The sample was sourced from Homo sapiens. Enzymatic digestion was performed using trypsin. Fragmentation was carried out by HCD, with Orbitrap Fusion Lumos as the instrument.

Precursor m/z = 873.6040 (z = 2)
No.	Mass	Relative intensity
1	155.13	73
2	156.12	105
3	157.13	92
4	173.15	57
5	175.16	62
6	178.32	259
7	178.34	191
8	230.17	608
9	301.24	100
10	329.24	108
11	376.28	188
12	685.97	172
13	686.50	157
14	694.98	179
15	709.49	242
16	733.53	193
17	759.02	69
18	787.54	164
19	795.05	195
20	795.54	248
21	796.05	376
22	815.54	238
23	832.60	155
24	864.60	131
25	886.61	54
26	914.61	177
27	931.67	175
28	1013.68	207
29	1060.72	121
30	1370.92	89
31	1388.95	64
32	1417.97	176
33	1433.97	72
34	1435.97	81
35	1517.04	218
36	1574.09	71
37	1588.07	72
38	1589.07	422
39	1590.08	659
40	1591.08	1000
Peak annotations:
y1 +K[+229.1629]	376.28
y2 +K[+229.1629]	733.53
y3 +V	832.60
y4 +V	931.67
y5 +E	1060.72
y6 +K[+229.1629]	1417.97
y6++	709.49
b1 +[+229.1629]-V	329.24
b2 +K[+229.1629]	686.50
b3 +E	815.54
b4 +V	914.61
b5 +V	1013.68
b6 +K[+229.1629]	1370.92
b6++	685.97
a1	301.24
a3	787.54
a4	886.61
p-H2O++	864.60
whole tag	230.17
Putative IDs:
* [+229.1629]-VK[+229.1629]EVVK[+229.1629]K[+229.1629]: 99%
Mods: a TMT 6/10/11-plex tag on the N-terminus, a TMT 6/10/11-plex tag on K2, a TMT 6/10/11-plex tag on K6 and a TMT 6/10/11-plex tag on K7; Monoisotopic mass: 1745.1950 Da; Error: -0.9 ppm; Share of listed intensity explained: 43%; Neutral mass: 1745.193 Da; Residues the ladder does not order: none